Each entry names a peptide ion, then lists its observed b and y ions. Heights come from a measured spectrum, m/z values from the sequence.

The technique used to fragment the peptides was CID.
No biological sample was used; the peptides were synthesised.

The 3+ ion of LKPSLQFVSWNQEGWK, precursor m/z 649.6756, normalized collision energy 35
[242.186, 0.11] [b(2)]
[260.132, 0.01] [y(4)^2]
[270.181, 0.01] [b(5)^2]
[324.161, 0.01] [y(5)^2]
[333.192, 0.03] [y(2)]
[334.211, 0.02] [b(6)^2]
[339.239, 0.01] [b(3)]
[381.182, 0.02] [y(6)^2]
[390.214, 0.10] [y(3)]
[407.745, 0.05] [b(7)^2]
[426.271, 0.08] [b(4)]
[457.279, 0.12] [b(8)^2]
[474.222, 0.09] [y(7)^2]
[500.795, 0.04] [b(9)^2]
[517.738, 0.31] [y(8)^2]
[519.256, 0.11] [y(4)]
[539.355, 0.03] [b(5)]
[567.272, 0.07] [y(9)^2]
[593.835, 0.06] [b(10)^2]
[640.807, 0.12] [y(10)^2]
[667.414, 0.06] [b(6)]
[704.836, 0.02] [y(11)^2]
[714.885, 0.05] [b(12)^2]
[761.358, 0.39] [y(6)]
[761.378, 0.39] [y(12)^2]
[779.407, 0.13] [b(13)^2]
[804.894, 0.01] [y(13)^2]
[807.917, 0.05] [b(14)^2]
[814.482, 0.14] [b(7)]
[853.420, 1.00] [y(14)^2]
[900.957, 0.22] [b(15)^2]
[913.551, 0.21] [b(8)]
[917.468, 0.01] [y(15)^2]
[947.437, 0.23] [y(7)]
[1000.583, 0.08] [b(9)]
[1034.469, 0.58] [y(8)]
[1133.537, 0.04] [y(9)]
[1186.662, 0.02] [b(10)]
[1280.606, 0.02] [y(10)]
[1300.705, 0.01] [b(11)]
[1408.664, 0.01] [y(11)]
[1428.763, 0.01] [b(12)]
[1521.749, 0.01] [y(12)]
[1557.806, 0.01] [b(13)]
[1614.828, 0.01] [b(14)]

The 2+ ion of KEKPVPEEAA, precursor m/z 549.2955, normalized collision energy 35
[161.092, 0.01] [y(2)]
[258.145, 0.05] [b(2)]
[290.135, 0.02] [y(3)]
[291.684, 0.01] [b(5)^2]
[340.211, 0.01] [b(6)^2]
[386.240, 0.12] [b(3)]
[419.177, 0.02] [y(4)]
[469.253, 0.34] [b(8)^2]
[483.293, 0.05] [b(4)]
[485.248, 0.04] [y(9)^2]
[504.772, 1.00] [b(9)^2]
[516.230, 0.67] [y(5)]
[582.361, 0.58] [b(5)]
[615.298, 0.04] [y(6)]
[679.414, 0.06] [b(6)]
[712.351, 0.17] [y(7)]
[808.456, 0.09] [b(7)]
[840.446, 0.07] [y(8)]
[937.499, 0.08] [b(8)]
[969.489, 0.10] [y(9)]
[1008.536, 0.01] [b(9)]

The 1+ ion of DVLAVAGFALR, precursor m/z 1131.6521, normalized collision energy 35
[328.187, 0.01] [b(3)]
[359.240, 0.01] [y(3)]
[399.224, 0.03] [b(4)]
[498.292, 0.02] [b(5)]
[506.309, 0.01] [y(4)]
[563.330, 0.02] [y(5)]
[569.329, 0.01] [b(6)]
[626.351, 0.03] [b(7)]
[634.367, 0.02] [y(6)]
[733.436, 0.02] [y(7)]
[773.419, 0.04] [b(8)]
[804.473, 0.02] [y(8)]
[844.456, 0.04] [b(9)]
[917.557, 0.03] [y(9)]
[957.540, 0.01] [b(10)]
[1016.625, 1.00] [y(10)]

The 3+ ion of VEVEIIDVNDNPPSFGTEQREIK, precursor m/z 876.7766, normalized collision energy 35
[260.197, 0.01] [y(2)]
[328.187, 0.04] [b(3)]
[337.203, 0.01] [y(5)^2]
[389.239, 0.01] [y(3)]
[452.248, 0.01] [y(7)^2]
[457.229, 0.06] [b(4)]
[480.759, 0.03] [y(8)^2]
[545.341, 0.01] [y(4)]
[554.293, 0.03] [y(9)^2]
[570.313, 0.15] [b(5)]
[646.336, 0.04] [y(11)^2]
[673.399, 0.02] [y(5)]
[683.397, 0.12] [b(6)]
[694.862, 0.39] [y(12)^2]
[751.884, 0.07] [y(13)^2]
[798.424, 0.10] [b(7)]
[809.397, 0.10] [y(14)^2]
[866.418, 0.32] [y(15)^2]
[897.493, 0.07] [b(8)]
[903.489, 0.01] [y(7)]
[915.953, 0.24] [y(16)^2]
[960.511, 0.01] [y(8)]
[973.466, 0.87] [y(17)^2]
[1011.536, 0.02] [b(9)]
[1030.008, 1.00] [y(18)^2]
[1120.545, 0.01] [b(20)^2]
[1126.563, 0.04] [b(10)]
[1151.072, 0.42] [y(20)^2]
[1185.066, 0.02] [b(21)^2]
[1194.611, 0.01] [y(10)]
[1240.606, 0.06] [b(11)]
[1241.608, 0.07] [b(22)^2]
[1265.127, 0.01] [y(22)^2]
[1291.664, 0.01] [y(11)]
[1337.658, 0.01] [b(12)]
[1388.717, 0.01] [y(12)]
[1434.711, 0.01] [b(13)]
[1502.760, 0.01] [y(13)]
[1521.743, 0.01] [b(14)]
[1668.812, 0.01] [b(15)]
[1826.881, 0.01] [b(17)]